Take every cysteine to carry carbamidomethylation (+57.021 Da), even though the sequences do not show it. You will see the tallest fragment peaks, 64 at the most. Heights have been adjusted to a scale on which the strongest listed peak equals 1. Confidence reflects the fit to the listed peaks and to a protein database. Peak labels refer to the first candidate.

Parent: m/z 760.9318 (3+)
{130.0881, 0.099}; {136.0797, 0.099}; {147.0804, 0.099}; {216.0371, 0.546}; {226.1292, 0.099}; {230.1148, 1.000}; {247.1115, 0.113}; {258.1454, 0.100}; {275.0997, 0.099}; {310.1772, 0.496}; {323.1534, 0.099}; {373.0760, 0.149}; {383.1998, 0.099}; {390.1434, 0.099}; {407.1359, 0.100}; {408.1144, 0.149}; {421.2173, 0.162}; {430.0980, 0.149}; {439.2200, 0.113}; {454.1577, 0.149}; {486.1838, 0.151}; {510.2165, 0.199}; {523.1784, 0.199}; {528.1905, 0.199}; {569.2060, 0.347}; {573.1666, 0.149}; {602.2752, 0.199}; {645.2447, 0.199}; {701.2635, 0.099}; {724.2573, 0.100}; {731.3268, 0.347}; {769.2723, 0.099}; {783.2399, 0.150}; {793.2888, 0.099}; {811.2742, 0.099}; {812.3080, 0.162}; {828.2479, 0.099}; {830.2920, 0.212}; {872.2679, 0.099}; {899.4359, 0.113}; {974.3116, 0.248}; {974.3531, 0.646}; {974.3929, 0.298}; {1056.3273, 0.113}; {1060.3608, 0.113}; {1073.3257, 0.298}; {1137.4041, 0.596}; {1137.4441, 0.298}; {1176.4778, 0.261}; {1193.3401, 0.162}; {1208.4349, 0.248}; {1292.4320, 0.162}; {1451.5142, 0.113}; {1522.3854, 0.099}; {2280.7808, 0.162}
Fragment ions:
  310.1772 y2
  439.2200 y3
  602.2752 y4
  731.3268 y5
  974.3531 y6
  1137.4041 y7
  569.2060 y7(2+)
  1208.4349 y8
  701.2635 b6
  830.2920 b7
  1073.3257 b8
  130.0881 y1-NH3
  147.0804 y2-NH3(2+)
  383.1998 b4-H3PO4
  812.3080 b7-H2O
  407.1359 b7-NH3(2+)
  1056.3273 b8-NH3
  430.0980 internal-GEY(+79.97)
Assignment: AS(+79.97)NKYGEY(+79.97)AYY(+79.97)EYEYK
Certainty: 55%
Alternatives: ASNKY(+79.97)GEY(+79.97)AYY(+79.97)EYEYK, 40%
The fragments leave the site open.

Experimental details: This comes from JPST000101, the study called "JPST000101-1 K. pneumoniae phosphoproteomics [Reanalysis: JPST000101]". Organism of origin: Klebsiella pneumoniae. Experimental condition: extract: phosphopeptide enrichment. Proteolysis was carried out with trypsin. Run on TripleTOF 5600.